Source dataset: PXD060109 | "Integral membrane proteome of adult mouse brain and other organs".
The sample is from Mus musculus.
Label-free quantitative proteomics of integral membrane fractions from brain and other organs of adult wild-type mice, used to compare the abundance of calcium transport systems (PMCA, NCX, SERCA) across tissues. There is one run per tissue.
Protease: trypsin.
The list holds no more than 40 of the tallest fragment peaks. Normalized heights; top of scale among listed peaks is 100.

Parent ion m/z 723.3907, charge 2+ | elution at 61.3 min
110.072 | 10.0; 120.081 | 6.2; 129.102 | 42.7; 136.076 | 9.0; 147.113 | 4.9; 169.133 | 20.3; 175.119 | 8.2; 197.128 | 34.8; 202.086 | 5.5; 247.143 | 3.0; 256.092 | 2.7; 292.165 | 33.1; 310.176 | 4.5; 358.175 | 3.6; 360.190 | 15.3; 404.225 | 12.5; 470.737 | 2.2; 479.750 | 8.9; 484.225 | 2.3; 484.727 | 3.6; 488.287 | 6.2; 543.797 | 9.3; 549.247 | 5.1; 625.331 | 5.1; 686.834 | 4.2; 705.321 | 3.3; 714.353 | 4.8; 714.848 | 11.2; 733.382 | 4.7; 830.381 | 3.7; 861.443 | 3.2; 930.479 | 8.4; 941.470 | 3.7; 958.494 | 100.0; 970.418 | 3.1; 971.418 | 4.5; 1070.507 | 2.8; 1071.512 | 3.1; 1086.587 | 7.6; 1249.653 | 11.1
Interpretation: PVYKPQTLDTQR [secure]
PTMs: none | Chemical formula: C64H104N18O20 | Precursor mass error: -0.4 ppm | Explained intensity: 67% | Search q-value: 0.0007 | Taxon: Mus musculus | Residues the ladder does not order: P1-V2, T7-D9, T10-Q11
Fragment annotation:
136.076: Y immonium
169.133: a2
175.119: y1
197.128: b2
292.165: int. YK
360.190: b3
404.225: y3
479.750: y8++
488.287: b4
543.797: y9++
625.331: y10++
733.382: y6
861.443: y7
941.470: y8-NH3
958.494: y8
1086.587: y9
1249.653: y10